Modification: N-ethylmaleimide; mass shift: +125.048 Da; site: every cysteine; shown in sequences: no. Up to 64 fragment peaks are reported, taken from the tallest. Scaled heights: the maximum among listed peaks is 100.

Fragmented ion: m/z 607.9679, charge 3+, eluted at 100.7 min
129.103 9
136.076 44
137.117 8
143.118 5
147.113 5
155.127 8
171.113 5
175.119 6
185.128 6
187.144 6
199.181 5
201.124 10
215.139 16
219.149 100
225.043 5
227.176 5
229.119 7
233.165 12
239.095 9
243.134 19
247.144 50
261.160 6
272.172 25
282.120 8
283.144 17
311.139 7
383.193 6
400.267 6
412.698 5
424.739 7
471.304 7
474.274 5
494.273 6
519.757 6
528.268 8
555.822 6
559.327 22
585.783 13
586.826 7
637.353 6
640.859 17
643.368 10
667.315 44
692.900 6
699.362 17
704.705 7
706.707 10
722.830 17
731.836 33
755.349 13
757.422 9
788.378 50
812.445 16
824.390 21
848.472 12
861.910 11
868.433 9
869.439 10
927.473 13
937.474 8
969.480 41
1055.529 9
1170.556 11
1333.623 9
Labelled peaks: 175.12 [y1]; 272.17 [y2]; 400.27 [y3]; 471.30 [y4]; 699.36 [y5]; 812.45 [y6]; 927.47 [y7]; 1055.53 [y8]; 528.27 [y8 2+]; 1170.56 [y9]; 585.78 [y9 2+]; 1333.62 [y10]; 667.32 [y10 2+]; 731.84 [y11 2+]; 788.38 [y12 2+]; 861.91 [y13 2+]; 247.14 [b2]; 824.39 [b13 2+]; 519.76 [y8-NH3 2+]; 722.83 [y11-H2O 2+]; 219.15 [a2]; 201.12 [DL-CO internal]; 215.14 [LE-CO internal]; 229.12 [DL internal]; 233.17 [FL-CO internal]; 243.13 [LE internal]; 261.16 [FL internal]; 136.08 [imm(Y)]
Candidate sequences:
1. VFLEYDQDLCAKPR (0.99)
PTMs: only the fixed ones; Formula: C82H124N20O25S; Theoretical neutral mass: 1820.8767 Da; Explained intensity: 64%; Source protein: Sorting nexin 6, isoform B (Snx6, M9NDI3); Organism: Drosophila melanogaster; Order taken from the database: none

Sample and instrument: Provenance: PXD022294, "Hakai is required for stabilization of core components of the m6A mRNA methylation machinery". The analysed material came from Drosophila melanogaster. Conditions of this sample: strain: S2R+; material: cells; silac mix: Hakai knockdown (heavy) vs lacZ control knockdown (light), forward. Proteins were cut into peptides with trypsin. The measurements used Q Exactive Plus as the mass spectrometer and HCD for fragmentation.